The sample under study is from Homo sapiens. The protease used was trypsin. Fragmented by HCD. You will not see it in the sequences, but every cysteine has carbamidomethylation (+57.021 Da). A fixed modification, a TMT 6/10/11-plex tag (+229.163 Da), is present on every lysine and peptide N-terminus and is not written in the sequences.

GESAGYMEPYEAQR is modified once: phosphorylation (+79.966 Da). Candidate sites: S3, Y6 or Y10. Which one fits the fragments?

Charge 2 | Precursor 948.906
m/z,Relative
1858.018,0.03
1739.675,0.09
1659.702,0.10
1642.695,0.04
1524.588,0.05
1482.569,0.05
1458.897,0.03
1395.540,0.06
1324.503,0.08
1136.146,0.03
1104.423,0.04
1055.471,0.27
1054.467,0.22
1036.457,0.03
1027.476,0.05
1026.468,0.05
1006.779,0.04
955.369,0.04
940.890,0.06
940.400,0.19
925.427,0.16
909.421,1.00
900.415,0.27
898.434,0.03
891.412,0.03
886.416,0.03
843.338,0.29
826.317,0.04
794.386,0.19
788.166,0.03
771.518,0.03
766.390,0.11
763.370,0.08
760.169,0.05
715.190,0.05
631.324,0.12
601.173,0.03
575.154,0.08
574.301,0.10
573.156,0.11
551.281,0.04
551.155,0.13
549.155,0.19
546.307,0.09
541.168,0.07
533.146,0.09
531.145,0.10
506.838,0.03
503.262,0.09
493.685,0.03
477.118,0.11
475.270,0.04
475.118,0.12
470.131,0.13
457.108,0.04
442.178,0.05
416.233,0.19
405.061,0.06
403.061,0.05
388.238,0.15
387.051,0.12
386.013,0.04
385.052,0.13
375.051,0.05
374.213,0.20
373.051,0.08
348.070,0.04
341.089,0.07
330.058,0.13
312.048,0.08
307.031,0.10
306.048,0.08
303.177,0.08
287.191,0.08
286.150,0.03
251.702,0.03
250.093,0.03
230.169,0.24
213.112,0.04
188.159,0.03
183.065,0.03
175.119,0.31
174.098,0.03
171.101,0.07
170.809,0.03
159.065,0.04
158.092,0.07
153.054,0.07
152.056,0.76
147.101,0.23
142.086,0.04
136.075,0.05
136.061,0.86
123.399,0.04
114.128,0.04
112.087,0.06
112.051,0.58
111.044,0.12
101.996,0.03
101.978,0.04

Supporting ion data: b6 at 794.386, y6 at 843.338 and b8 at 1054.467. Fit: Y10, not Y6. Y10, not S3, is consistent with b6 at 794.386, y6 at 843.338 and b8 at 1054.467. Site: Y10. Peptide: GESAGYMEPY[+79.9663]EAQR.

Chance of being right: 99%
Interpreted peaks:
175.119	y1
303.177	y2
374.213	y3
843.338	y6
287.191	b1
416.233	b2
503.262	b3
574.301	b4
631.324	b5
794.386	b6
925.427	b7
1054.467	b8
158.092	y1-NH3
286.150	y2-NH3
826.317	y6-NH3
1036.457	b8-H2O
388.238	a2
475.270	a3
546.307	a4
766.390	a6
1026.468	a8
470.131	internal EPY[+79.9663]
541.168	internal PY[+79.9663]EA
601.173	internal MEPY[+79.9663]
112.087	immonium R-NH3
136.075	immonium Y
230.169	cleaved tag
1027.476	a8 isotope
1055.471	b8 isotope